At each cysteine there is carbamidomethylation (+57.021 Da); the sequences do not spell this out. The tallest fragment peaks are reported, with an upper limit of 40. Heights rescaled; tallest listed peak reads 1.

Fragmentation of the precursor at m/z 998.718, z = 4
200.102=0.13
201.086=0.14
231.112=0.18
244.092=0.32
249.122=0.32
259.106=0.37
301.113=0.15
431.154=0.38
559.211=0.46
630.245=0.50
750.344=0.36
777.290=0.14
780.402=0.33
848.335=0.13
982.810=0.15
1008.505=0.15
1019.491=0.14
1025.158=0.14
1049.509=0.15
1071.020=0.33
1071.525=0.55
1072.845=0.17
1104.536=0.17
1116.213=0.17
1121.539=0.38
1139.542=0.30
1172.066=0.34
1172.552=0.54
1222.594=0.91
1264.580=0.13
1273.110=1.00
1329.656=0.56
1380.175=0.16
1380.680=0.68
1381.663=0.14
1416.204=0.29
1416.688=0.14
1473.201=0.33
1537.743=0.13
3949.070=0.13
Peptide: EFGDQAEAAQDATLTTTTFQNEDEKNKEVYMTPLR, probability 90%
PTMs: none
Chemical formula: C170H263N45O64S
Calculated mass: 3990.8429 Da
Source protein: Condensin complex subunit 3 (NCAPG, Q9BPX3)
Location: 900-934
Protein's organism: Homo sapiens
Measured neutral mass: 3990.843 Da
Peak labels:
200.10,int. QA
201.09,int. AE
244.09,int. DQ
249.12,a2
259.11,b2-H2O
301.11,int. GDQ
431.15,b4-H2O
559.21,b5-H2O
630.25,b6-H2O
777.29,b7
780.40,y6
848.34,b8
1008.51,y8
1025.16,y26+++
1071.02,y17++
1071.53,y17++ isotope
1121.54,y18++
1172.07,y19++
1222.59,y20++
1264.58,y21-NH3++
1273.11,y21++
1329.66,y22++
1380.18,y23++
1473.20,y25++

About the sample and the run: The sample was prepared from Homo sapiens. The enzyme used for digestion was trypsin. Ion dissociation was performed by HCD.